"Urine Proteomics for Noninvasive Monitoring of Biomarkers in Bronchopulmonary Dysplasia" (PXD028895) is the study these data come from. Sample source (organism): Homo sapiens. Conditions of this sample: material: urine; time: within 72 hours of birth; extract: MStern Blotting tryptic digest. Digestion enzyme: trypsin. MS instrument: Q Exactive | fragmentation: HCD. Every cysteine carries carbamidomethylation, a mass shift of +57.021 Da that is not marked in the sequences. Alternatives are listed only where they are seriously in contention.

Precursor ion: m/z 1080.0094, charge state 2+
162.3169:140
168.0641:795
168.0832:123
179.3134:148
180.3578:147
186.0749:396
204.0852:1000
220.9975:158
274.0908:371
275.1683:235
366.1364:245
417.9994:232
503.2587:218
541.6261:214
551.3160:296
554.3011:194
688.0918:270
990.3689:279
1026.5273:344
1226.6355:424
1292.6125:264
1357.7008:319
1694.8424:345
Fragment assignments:
m/z 275.1683: y3
m/z 551.3160: y5
m/z 1026.5273: y10
m/z 1226.6355: y12
m/z 1357.7008: y13
Proposed peptide: IMNGEADAMSLDGGFVYIAGK (fairly confident)
Calculated monoisotopic mass: 2158.0075 Da
Error: -1.5 ppm
Explained intensity: 23%
Source protein: Serotransferrin (TF, P02787)
Position in protein: 400-420
Protein's organism: Homo sapiens
Measured neutral mass: 2158.004 Da
Order not fixed by the main ion series: I1-A8, S10-L11, D12-V16, Y17-I18, A19-K21